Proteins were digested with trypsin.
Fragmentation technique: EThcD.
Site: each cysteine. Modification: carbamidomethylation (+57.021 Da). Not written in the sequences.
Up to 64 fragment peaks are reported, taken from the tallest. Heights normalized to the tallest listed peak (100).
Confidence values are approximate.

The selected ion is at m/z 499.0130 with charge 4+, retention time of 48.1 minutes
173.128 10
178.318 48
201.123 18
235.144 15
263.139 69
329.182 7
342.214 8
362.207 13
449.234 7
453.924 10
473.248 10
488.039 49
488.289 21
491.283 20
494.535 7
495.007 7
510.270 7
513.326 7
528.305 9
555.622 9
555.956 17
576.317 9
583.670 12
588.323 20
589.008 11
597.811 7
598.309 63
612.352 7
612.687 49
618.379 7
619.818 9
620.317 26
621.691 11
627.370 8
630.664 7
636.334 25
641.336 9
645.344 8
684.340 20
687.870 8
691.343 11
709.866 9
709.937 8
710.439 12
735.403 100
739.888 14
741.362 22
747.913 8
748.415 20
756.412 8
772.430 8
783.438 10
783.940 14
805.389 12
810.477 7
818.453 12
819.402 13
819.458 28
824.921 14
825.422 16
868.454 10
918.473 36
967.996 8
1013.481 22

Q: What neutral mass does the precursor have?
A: Evaluating 4 × (m/z − 1.00728) gives 1992.023 Da.

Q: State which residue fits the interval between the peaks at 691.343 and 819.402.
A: The residue mass of glutamine (Q) is 128.059, which matches the gap of 128.059.

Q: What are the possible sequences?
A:
* SLQMVDQHGKPENQLLR (confidence 0.99)

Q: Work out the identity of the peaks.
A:
y6+ 772.430
y14+++ 555.622
y15+++ 598.309
z4+ 513.326
z5+ 627.370
z6+ 756.412
z8++ 491.283
z10++ 588.323
z12++ 709.866
z14++ 824.921
z16+++ 630.664
b2+ 201.123
b3+ 329.182
c5+ 576.317
c6+ 691.343
c7+ 819.402
c9+ 1013.481
c11++ 619.818
c12++ 684.340
c13++ 741.362
c14++ 805.389
c16++ 918.473
a2+ 173.128
y14+++ 13C 555.956
z14++ 13C 825.422

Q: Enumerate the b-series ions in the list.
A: b2 and b3.